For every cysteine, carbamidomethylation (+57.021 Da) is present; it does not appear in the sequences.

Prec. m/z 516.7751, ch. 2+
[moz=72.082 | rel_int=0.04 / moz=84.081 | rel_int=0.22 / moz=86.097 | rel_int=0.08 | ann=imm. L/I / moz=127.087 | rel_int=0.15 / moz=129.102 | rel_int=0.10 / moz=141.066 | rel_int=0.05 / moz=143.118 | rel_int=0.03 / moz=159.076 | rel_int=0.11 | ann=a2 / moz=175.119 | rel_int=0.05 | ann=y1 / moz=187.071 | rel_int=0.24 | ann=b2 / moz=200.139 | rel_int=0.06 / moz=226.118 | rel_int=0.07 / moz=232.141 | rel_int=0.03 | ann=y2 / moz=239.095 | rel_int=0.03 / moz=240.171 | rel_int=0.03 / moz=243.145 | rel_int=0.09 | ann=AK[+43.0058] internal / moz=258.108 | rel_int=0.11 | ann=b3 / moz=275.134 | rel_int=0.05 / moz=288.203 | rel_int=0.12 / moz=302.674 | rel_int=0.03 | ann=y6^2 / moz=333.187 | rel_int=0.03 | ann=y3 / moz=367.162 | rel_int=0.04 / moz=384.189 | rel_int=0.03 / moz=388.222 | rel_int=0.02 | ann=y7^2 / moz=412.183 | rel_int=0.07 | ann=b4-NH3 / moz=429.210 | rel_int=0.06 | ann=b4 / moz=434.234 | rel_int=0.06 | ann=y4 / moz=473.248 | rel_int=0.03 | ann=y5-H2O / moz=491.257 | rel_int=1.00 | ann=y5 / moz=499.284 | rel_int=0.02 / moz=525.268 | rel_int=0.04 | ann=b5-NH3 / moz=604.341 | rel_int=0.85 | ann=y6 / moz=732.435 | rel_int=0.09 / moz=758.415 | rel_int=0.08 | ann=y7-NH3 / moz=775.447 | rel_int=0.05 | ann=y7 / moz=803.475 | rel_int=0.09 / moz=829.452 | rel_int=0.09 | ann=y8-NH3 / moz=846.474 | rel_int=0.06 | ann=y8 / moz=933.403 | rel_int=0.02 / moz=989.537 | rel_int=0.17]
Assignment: GEAK[+43.0058]IGTTGR
Match confidence: 90%
Alternative assignments: -
Intensity explained: 69%
Cleavages seen: 8 of 9
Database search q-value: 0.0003
Protein: Adenylosuccinate synthetase (purA, Q9HUM6)
Protein positions: 123-132
Taxon: Pseudomonas aeruginosa
Neutral mass: 1031.536 Da

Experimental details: Sample from Pseudomonas aeruginosa BWHPSA046. Conditions of this sample: strain: PAO1; material: total cell lysate; extract: streptavidin enrichment of desthiobiotin-clicked proteins. Proteins were cut into peptides with trypsin. Instrument used: Q Exactive Plus. Peaks come from MaxQuant's processed lists, in which most multiply charged fragments are given as 1+.